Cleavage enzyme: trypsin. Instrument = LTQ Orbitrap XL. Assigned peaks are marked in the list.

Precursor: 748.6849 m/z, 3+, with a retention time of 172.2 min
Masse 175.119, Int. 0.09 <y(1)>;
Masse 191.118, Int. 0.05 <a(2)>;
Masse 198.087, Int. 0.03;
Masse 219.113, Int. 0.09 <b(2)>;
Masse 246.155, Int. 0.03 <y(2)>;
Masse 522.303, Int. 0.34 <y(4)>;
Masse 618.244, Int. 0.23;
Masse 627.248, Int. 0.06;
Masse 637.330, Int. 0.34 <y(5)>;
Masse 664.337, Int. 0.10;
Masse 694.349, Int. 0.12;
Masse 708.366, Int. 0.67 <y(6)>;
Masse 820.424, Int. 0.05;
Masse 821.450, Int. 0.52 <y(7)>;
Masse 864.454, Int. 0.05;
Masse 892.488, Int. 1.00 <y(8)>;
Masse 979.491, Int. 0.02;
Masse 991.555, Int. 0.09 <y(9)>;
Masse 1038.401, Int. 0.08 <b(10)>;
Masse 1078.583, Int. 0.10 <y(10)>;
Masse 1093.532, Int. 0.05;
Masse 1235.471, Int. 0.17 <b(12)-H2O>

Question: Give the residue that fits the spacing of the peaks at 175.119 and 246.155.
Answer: A gap of 71.036 fits alanine (A), residue mass 71.037.

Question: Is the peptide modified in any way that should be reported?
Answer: Nope.

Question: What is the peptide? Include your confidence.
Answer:
1) FASTQDDSGEQSVALADYLAR | almost certain, 99%

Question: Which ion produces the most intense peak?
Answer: The signal at m/z 892.488 is annotated y(8): the last 8 residues (ALADYLAR), charge 1+.